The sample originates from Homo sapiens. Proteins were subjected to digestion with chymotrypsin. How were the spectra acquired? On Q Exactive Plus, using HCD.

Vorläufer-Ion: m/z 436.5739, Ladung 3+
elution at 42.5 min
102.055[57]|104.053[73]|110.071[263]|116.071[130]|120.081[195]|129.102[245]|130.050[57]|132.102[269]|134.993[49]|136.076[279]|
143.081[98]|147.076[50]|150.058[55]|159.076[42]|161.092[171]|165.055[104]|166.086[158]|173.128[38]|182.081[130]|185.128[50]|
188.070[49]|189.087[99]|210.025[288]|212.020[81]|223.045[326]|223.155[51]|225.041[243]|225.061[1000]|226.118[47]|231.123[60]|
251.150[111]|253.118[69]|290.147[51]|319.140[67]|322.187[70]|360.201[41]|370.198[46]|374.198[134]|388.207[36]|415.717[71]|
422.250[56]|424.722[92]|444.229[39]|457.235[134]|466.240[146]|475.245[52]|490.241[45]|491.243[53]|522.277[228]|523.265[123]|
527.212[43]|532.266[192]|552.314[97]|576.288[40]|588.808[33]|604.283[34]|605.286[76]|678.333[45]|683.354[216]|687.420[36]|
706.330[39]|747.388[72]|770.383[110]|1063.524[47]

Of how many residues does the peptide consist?
11 residues.

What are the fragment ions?
132.102 = y1, 522.277 = b4, 747.388 = b6, 374.198 = b6++, 424.722 = b7++, 475.245 = b8++, 1063.524 = b9, 532.266 = b9++, 588.808 = b10++, 415.717 = b7-H2O++, 466.240 = b8-H2O++, 523.265 = b9-H2O++, 110.071 = imm H

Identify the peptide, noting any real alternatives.
LRHDPQTTNLL
Est. probability: 0.99